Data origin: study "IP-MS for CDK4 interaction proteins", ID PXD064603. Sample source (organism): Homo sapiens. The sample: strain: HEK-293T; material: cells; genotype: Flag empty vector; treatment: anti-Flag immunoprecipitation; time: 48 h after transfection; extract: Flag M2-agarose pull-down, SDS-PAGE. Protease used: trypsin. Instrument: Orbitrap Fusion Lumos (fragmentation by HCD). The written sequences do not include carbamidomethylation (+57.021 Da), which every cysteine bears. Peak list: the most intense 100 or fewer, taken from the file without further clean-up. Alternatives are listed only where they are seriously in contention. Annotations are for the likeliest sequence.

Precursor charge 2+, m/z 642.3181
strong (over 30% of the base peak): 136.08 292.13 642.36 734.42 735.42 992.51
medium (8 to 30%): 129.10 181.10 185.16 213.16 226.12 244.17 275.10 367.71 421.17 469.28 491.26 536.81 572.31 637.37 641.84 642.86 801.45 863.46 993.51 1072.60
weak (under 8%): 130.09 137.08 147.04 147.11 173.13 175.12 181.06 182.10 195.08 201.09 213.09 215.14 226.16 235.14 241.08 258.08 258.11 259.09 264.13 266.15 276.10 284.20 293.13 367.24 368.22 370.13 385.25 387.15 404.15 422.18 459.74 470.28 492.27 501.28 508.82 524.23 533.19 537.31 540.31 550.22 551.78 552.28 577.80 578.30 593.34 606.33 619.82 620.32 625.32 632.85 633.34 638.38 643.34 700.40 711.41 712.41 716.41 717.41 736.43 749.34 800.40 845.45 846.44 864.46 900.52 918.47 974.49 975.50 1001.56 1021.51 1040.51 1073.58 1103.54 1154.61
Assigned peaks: no assignments
Putative peptide: no reliable match
Observed mass: 1282.622 Da